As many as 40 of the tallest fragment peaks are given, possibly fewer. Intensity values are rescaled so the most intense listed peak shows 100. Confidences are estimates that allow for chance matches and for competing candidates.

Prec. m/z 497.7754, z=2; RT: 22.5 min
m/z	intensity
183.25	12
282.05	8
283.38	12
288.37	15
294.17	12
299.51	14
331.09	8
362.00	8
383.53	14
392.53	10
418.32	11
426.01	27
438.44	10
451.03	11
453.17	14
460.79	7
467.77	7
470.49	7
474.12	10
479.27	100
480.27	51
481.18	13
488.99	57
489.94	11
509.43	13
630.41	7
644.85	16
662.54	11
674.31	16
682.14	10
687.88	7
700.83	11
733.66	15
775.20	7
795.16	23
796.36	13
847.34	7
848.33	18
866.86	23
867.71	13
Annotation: {"183.25": "b2-NH3", "480.27": "y4", "481.18": "y4 M+1", "488.99": "parent-H2O^2", "682.14": "y6", "848.33": "b8"}
Top hit: KALAMAFDK (prob. 99%)
Modified residues: none
Monoisotopic mass: 993.5317 Da
Precursor mass error: +4.5 ppm
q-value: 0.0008
Protein: Oligopeptide transport system substrate-binding protein (C8U37_10833, A0A2T5IKW5)
Position in protein: 322-330
Stretches of unproven order: K1-L3, A4-M5, A6-D8

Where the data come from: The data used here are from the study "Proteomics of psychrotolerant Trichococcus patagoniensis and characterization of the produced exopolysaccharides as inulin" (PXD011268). The sample material stems from Trichococcus patagoniensis. Conditions of this sample: strain: DSM 18806T; material: cells; treatment: growth at 30 °C; extract: French press lysate, in-gel tryptic digest; fraction: gel slice a. Enzymatic digestion was performed using trypsin. Spectra from LTQ Orbitrap, fragmentation method CID. Fragment tolerance: 0.5 m/z.